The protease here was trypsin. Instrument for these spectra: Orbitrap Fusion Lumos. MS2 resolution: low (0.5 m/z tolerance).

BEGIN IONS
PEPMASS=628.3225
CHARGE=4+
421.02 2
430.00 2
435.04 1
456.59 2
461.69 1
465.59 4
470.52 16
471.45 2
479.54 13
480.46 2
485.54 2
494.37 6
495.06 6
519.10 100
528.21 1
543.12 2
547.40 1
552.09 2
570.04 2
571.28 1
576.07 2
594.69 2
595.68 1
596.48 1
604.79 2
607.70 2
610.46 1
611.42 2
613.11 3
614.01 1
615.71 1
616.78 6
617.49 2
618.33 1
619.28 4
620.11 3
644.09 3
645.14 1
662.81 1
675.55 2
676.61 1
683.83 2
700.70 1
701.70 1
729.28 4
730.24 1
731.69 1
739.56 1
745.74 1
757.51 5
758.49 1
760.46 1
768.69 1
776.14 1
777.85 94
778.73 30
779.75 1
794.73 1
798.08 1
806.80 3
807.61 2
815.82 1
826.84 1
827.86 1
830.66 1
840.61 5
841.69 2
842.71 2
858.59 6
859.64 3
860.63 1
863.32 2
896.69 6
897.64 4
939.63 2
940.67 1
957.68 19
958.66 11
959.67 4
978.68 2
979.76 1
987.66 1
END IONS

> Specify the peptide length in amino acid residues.
The peptide is 24 residues long.

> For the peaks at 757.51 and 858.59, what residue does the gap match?
For a gap of 101.08, the match is threonine (T), with residue mass 101.05.

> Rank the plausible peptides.
1. AGHVNYDTVPGIVYTHPEVASVGK (very strong)

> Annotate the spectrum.
y_12++: 644.09
y_14++: 729.28
y_15++: 777.85
y_15+++: 519.10
b_7: 757.51
b_8: 858.59
b_9: 957.68
b_12++: 613.11
b_8-H2O: 840.61
b_9-H2O++: 470.52
b_5 or b_9++: 479.54
b_7 iso1: 758.49
b_8-H2O iso1: 841.69
b_8 iso1: 859.64
b_9 iso1: 958.66

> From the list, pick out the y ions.
y12, y14 and y15.

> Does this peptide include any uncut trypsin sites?
The peptide contains none.

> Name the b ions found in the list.
b7, b8, b9 and b12.